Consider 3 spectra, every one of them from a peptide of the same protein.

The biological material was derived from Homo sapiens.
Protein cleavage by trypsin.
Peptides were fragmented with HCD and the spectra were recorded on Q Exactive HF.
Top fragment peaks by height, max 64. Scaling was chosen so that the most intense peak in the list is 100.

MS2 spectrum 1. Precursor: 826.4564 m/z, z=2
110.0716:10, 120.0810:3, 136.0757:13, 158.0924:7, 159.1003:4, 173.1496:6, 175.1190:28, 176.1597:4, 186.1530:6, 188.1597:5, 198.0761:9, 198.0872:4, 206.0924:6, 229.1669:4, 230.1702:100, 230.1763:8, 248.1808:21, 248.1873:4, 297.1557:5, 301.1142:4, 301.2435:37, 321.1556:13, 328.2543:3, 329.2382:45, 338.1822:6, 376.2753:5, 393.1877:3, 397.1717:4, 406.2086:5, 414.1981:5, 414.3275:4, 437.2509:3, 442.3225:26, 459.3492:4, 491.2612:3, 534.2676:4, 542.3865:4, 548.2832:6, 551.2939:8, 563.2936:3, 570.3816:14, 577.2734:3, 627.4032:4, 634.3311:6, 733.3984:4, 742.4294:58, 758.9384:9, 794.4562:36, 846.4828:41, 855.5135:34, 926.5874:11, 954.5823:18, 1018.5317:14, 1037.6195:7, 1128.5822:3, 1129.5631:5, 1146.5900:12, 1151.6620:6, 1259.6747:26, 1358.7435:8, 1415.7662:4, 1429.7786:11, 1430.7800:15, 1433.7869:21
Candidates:
- [+229.1629]-VLQGDLVM[+15.9949]NVYR, confident, 99%
Labelled peaks: 136.08 immonium Y, 158.09 y1-17, 175.12 y1, 230.17 tag ion, 301.11 internal QGD, 301.24 a1, 321.16 y2-17, 329.24 b1, 338.18 y2, 414.20 internal LQGD, 414.33 a2, 437.25 y3, 442.32 b2, 534.27 y4-17, 542.39 a3, 551.29 y4, 570.38 b3, 627.40 b4, 634.33 y5-64, 733.40 y6-64, 742.43 b5, 794.46 precursor-64^2, 846.48 y7-64, 855.51 b6, 926.59 a7, 954.58 b7, 1018.53 y9-64, 1037.62 b8-64, 1146.59 y10-64, 1151.66 b9-64, 1259.67 y11-64

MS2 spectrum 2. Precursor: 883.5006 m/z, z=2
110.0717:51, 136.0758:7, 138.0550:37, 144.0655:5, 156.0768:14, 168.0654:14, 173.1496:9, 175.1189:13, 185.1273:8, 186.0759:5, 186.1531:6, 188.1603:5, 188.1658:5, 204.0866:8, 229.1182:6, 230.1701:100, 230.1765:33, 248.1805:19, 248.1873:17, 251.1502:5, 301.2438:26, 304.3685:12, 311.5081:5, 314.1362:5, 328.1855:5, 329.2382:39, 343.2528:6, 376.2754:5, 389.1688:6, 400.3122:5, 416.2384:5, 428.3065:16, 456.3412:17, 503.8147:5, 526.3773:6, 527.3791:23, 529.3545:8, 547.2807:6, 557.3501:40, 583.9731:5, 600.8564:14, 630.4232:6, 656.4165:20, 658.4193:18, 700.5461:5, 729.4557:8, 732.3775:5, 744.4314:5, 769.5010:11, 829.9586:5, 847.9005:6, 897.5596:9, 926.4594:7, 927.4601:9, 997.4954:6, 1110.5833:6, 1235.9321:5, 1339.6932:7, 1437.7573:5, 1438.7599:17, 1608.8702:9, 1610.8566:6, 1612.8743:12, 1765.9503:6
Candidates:
- [+229.1629]-VVEVLAGHGHLYSR, confident, 99%
Labelled peaks: 110.07 immonium H, 136.08 immonium Y, 175.12 y1, 230.17 tag ion, 301.24 a1, 328.19 internal VEV, 329.24 b1, 389.17 internal GHGH, 400.31 a2, 428.31 b2, 529.35 a3, 547.28 y10-17^2, 557.35 b3, 656.42 b4, 732.38 y6, 769.50 b5, 897.56 b7, 926.46 y8, 927.46 y8 13C, 997.50 y9, 1110.58 y10, 1437.76 y13

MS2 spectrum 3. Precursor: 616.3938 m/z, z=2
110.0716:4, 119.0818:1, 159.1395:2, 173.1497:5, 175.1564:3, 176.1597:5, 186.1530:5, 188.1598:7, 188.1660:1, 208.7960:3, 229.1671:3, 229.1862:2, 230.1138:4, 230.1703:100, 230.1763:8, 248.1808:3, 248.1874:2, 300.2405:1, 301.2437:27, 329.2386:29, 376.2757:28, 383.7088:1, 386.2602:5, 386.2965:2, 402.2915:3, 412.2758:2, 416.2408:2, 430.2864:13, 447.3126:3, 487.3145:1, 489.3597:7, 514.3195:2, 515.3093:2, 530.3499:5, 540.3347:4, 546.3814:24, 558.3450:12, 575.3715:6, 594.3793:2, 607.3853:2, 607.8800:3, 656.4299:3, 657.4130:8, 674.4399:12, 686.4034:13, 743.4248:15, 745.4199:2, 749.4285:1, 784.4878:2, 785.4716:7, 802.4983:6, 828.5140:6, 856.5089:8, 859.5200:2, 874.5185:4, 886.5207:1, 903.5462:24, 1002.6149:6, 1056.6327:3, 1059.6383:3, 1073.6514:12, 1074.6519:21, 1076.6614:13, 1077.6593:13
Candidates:
- [+229.1629]-VTQQGLK[+229.1629], confident, 99%
Labelled peaks: 230.11 internal TQ, 230.17 tag ion, 301.24 a1, 329.24 b1, 376.28 y1, 402.29 a2, 412.28 b2-18, 430.29 b2, 489.36 y2, 530.35 a3, 540.33 b3-18, 546.38 y3, 558.35 b3, 607.39 precursor-18^2, 607.88 precursor-17^2, 656.43 y4-18, 657.41 y4-17, 674.44 y4, 686.40 b4, 743.42 b5, 785.47 y5-17, 802.50 y5, 828.51 a6, 856.51 b6, 886.52 y6-17, 903.55 y6

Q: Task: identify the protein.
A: Fatty acid synthase (FASN, P49327).